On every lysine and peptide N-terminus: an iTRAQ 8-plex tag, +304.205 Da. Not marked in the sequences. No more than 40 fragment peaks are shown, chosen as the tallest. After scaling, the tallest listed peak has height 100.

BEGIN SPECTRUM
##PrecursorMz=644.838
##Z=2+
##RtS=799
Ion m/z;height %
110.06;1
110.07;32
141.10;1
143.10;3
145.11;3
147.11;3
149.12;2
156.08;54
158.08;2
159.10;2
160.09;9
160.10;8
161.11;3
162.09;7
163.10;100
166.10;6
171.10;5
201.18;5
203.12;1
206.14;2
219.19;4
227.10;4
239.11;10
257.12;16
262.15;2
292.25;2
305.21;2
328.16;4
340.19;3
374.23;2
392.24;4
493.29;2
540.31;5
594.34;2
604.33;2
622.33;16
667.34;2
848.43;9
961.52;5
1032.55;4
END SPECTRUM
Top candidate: STEPELATH
Est. probability: 99%
Alternatives: none close
Modified residues: only the fixed ones
Elemental formula: C48[13C]7H89N14[15N]O20
Calculated monoisotopic mass: 1287.6613 Da
Bonds covered: 7 of 8
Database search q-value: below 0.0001
Protein: TLC domain containing 3Bb (A0A3Q1FX02)
Location: 294-302
Taxon: Acanthochromis polyacanthus
Neutral mass: 1287.661 Da
Order not fixed by the main ion series: P4-E5
Fragment ions: {"156.08": "y1", "110.07": "imm(H)", "257.12": "y2", "622.33": "b3", "239.11": "y2-H2O", "848.43": "b5", "961.52": "b6", "392.24": "b1", "227.10": "internal EP", "1032.55": "b7", "328.16": "y3", "340.19": "internal PEL", "493.29": "b2", "667.34": "y6", "594.34": "a3", "604.33": "b3-H2O"}

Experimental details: The sample was obtained from Acanthochromis polyacanthus. Sample details: material: whole brain; time: juvenile, 5 weeks old; extract: protein, tryptic peptides, SCX fractionated; mixed channels: control and elevated CO2 (short-term, long-term, inter-generational) for sensitive and tolerant parental phenotypes. Proteins were subjected to digestion with trypsin. Recorded on Q Exactive HF.